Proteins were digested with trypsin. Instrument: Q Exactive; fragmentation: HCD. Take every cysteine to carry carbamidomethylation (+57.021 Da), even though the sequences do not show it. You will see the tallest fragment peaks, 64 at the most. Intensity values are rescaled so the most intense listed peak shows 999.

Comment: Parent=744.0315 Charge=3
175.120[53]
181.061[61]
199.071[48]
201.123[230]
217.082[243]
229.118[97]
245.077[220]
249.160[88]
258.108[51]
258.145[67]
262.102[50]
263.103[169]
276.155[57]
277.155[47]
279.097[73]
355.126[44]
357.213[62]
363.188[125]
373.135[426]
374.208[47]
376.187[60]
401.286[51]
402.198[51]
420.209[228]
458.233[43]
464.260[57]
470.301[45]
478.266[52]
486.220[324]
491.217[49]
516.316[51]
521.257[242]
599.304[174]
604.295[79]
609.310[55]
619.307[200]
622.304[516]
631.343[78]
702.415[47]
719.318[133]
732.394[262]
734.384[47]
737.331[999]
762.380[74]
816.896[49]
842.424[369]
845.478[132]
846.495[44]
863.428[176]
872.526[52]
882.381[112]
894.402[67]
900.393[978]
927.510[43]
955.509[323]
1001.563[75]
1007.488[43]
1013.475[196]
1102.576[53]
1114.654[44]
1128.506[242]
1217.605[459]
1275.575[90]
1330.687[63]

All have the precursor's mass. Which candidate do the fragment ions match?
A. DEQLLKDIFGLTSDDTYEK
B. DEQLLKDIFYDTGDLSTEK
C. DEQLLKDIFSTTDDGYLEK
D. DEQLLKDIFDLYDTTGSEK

D fits best. Looking at matched b and y ions, we get 11 for A, 11 for B, 11 for C and 20 for D.

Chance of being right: 0.99
Peak annotations: 201.12: internal DI-28, 217.08: a2, 229.12: internal DI, 245.08: b2, 249.16: internal LY-28, 258.11: internal EQ, 258.15: y2-18, 263.10: internal FD, 276.16: y2, 277.16: internal LY, 279.10: internal YD, 355.13: b3-18, 357.21: internal LKD, 363.19: y3, 373.14: b3, 376.19: internal DIF, 402.20: y4-18, 420.21: y4, 486.22: b4, 491.22: internal DIFD, 521.26: y5, 599.30: b5, 604.30: y6-18, 609.31: b10^2, 622.30: y6, 719.32: y7-18, 737.33: y7, 842.42: b7, 882.38: y8-18, 900.39: y8, 927.51: a8, 955.51: b8, 1013.48: y9, 1102.58: b9, 1128.51: y10, 1217.61: b10, 1275.58: y11, 1330.69: b11